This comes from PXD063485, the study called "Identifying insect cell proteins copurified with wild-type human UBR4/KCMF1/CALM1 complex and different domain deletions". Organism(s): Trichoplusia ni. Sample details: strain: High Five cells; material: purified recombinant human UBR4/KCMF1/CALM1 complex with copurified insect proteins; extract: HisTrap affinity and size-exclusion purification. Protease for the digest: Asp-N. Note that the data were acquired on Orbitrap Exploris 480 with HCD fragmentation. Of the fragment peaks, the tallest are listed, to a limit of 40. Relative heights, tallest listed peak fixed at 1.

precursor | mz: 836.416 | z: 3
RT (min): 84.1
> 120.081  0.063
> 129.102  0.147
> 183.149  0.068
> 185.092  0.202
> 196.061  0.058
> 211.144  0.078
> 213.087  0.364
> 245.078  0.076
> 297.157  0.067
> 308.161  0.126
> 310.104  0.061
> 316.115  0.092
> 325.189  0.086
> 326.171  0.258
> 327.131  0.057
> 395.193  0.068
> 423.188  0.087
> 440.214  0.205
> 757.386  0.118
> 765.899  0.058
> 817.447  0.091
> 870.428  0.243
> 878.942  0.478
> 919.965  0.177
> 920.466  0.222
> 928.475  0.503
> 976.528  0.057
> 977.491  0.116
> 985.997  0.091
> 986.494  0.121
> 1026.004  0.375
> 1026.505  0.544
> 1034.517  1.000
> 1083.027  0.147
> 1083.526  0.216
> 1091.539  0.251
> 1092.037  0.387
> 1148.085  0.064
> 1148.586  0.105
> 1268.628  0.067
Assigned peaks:
- 120.081: immonium F
- 183.149: internal-PL-CO
- 185.092: a2+
- 211.144: internal-PL
- 213.087: b2+
- 308.161: b3-H2O+
- 325.189: internal-PLN
- 326.171: b3+
- 327.131: internal-NPD
- 423.188: b4-NH3+
- 440.214: b4+
- 757.386: y12-NH3++
- 765.899: y12++
- 870.428: y14-NH3++
- 878.942: y14++
- 919.965: y15-NH3++
- 920.466: y15-NH3++ isotope
- 928.475: y15++
- 985.997: y16++
- 986.494: y16++ isotope
- 1026.004: y17-NH3++
- 1026.505: y17-NH3++ isotope
- 1034.517: y17++
- 1083.027: y18-NH3++
- 1083.526: y18-NH3++ isotope
- 1091.539: y18++
- 1092.037: y18++ isotope
- 1148.085: y19++
- 1148.586: y19++ isotope
Assignment: DPLNPDVPEFVPLARRHEEYN (90%)
Calculated mass: 2506.2241 Da; Explained intensity: 88%; Bond coverage: 7 of 20; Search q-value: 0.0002; Source protein: La-related protein 1-like (LOC113508673, A0A7E5X2W4); Position in protein: 728-748; Organism: Trichoplusia ni; Residues whose order the peaks leave open: D1-P2, P8-E9, F10-N21